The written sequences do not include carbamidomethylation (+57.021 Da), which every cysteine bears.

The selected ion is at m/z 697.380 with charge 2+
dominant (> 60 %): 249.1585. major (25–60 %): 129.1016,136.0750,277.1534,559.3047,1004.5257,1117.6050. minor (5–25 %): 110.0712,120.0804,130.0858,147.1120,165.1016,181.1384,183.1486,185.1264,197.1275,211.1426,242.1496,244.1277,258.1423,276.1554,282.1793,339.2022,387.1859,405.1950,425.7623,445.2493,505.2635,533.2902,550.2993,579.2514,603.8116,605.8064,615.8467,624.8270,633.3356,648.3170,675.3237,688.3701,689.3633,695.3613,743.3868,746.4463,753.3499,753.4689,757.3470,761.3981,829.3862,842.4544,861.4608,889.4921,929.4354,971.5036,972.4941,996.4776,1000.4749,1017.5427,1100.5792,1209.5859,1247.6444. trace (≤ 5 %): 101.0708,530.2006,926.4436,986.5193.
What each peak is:
mz,ion
147.1120,y1 +K
276.1554,y2 +E
405.1950,y3 +E
533.2902,y4 +K
648.3170,y5 +D
761.3981,y6 +I
889.4921,y7 +K
445.2493,y7^2
1004.5257,y8 +D
1117.6050,y9 +L
559.3047,y9^2
615.8467,y10^2 +I
277.1534,b2 +YI
505.2635,b4 +LD
746.4463,b6 +KI
861.4608,b7 +D
1247.6444,b10 +KEE
129.1016,y1-H2O
130.0858,y1-NH3
258.1423,y2-H2O
387.1859,y3-H2O
743.3868,y6-H2O
986.5193,y8-H2O
550.2993,y9-H2O^2
249.1585,a2
688.3701,prec-H2O^2
244.1277,internal-DK
136.0750,imm. Y
Shortlist:
1. YILDKIDKEEK - firm, 99%
Modified residues: none
Theoretical neutral mass: 1392.7500 Da
Explained intensity: 67%
Bonds covered: 10 of 10
From protein: Nucleosome-remodeling factor subunit BPTF (BPTF, Q12830)
Species: Homo sapiens
Observed mass: 1392.745 Da
Stretches of unproven order: none

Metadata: The sample material stems from Homo sapiens. Sample conditions: extract: whole proteome; method: triplex SILAC (light/medium/heavy), basic reversed-phase fractionation, Q Exactive; silac mix: light lenalidomide 1 uM, medium lenalidomide 10 uM, heavy DMSO; fraction: 22. Peptides were generated by digestion with trypsin. Fragmentation used: HCD.